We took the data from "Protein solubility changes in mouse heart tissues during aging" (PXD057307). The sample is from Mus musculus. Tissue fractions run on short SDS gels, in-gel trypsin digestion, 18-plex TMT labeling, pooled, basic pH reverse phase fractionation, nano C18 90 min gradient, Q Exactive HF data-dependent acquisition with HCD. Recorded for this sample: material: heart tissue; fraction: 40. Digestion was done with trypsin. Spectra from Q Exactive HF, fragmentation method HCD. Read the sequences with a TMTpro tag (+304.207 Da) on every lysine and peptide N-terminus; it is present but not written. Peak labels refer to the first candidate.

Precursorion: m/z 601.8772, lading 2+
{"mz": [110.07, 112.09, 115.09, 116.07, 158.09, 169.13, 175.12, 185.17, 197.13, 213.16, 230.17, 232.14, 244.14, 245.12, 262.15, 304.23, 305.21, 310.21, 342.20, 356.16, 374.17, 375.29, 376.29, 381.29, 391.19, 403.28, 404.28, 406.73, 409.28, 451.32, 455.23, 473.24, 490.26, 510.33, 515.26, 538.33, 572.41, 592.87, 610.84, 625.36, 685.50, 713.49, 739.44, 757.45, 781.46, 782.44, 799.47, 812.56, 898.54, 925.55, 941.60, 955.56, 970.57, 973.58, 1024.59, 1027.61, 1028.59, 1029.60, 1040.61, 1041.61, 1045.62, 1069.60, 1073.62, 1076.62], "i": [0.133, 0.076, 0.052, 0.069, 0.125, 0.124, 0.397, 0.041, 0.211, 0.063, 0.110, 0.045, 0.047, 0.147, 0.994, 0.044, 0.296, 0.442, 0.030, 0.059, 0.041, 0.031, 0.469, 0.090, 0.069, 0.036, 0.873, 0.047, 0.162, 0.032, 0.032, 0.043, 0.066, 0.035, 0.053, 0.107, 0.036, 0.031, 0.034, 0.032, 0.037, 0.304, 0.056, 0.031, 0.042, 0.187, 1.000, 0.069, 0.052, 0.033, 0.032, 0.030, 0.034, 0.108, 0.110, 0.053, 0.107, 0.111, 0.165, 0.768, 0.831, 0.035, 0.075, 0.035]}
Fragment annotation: y1 (175.12), y2 (262.15), y3 (391.19), y4 (490.26), y7 (799.47), b1 (404.28), b4 (713.49), b5 (812.56), b6 (941.60), y1-17 (158.09), y2-18 (244.14), y2-17 (245.12), y3-17 (374.17), y4-17 (473.24), y7-18 (781.46), y7-17 (782.44), a1 (376.29), a3 (572.41), a4 (685.50), p-18^2 (592.87), int. PV-28 (169.13), int. VL-28 (185.17), int. PV (197.13), int. VL (213.16), int. PVL (310.21), int. LVE (342.20), int. PVLV (409.28), int. PVLVE (538.33), int. PVLVES (625.36), imm. R-17 (112.09), tag ion (305.21)
Best hit: VPVLVESR - 0.99
Explained intensity: 65% | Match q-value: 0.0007 | Observed mass: 1201.740 Da